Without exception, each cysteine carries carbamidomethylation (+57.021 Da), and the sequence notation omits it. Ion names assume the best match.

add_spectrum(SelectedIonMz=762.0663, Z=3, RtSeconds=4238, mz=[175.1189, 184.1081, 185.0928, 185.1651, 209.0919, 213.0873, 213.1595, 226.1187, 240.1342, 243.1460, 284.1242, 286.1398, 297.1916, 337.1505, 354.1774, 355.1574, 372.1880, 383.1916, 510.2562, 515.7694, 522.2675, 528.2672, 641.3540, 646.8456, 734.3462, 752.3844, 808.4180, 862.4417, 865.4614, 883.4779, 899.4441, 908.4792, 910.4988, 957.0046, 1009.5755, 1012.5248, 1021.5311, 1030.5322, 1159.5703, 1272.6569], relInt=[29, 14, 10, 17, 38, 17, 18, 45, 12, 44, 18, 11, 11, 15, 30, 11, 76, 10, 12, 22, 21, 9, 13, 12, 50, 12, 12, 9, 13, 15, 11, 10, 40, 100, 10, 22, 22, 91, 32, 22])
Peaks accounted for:
mz,ion
175.1189,y1 +R
522.2675,y4 +FAE
734.3462,y6 +PD
862.4417,y7 +K
1030.5322,y9 +PA
515.7694,y9++
1159.5703,y10 +E
1272.6569,y11 +L
808.4180,y14++ +TEL
908.4792,y16++ +SL
957.0046,y17++ +P
1021.5311,y18++ +E
243.1460,b2 +NK
372.1880,b3 +E
899.4441,b8
1012.5248,b9 +L
226.1187,b2-NH3
354.1774,b3-H2O
355.1574,b3-NH3
185.0928,int PS
213.0873,int PD
297.1916,int PAK
528.2672,int PSLTE
641.3540,int PSLTEL
Plausible peptides:
* NKEPSLTELLEPAKPDFAER, 0.99
Calculated mass: 2283.1747 Da | Mass error: +1.0 ppm | Matched intensity: 73% | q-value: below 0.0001 | Species: Myxococcus xanthus | Stretches of unproven order: N1-K2, S5-L6, T7-E8, P12-A13, P15-D16, F17-E19

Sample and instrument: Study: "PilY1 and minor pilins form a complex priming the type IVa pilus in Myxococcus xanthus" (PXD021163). Biological source: Myxococcus xanthus DK 1622. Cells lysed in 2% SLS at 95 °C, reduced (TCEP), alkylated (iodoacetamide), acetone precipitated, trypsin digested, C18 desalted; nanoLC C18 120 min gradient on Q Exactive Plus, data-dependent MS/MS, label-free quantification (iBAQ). Experimental condition: strain: DK1622 derivative. enzyme=trypsin.